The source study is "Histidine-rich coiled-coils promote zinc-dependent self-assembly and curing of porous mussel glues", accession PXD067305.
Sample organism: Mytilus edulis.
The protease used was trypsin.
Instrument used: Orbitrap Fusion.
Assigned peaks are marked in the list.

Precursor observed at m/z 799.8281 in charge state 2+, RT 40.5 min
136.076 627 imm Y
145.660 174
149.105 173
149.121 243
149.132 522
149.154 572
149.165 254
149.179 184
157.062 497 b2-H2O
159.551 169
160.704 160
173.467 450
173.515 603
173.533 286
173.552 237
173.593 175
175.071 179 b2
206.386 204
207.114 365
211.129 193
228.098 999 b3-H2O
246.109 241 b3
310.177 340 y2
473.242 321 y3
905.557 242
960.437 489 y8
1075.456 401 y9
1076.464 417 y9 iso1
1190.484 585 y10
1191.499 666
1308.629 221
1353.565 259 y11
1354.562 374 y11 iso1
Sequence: SSAYDDGDDSIYYK (firm)
Elemental formula: C69H95N15O29
Cleavages seen: 7 of 13
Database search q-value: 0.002
Taxon: Mytilus edulis
Cleavage: one end was not made by the enzyme
Residues whose order the peaks leave open: G7-I11, Y13-K14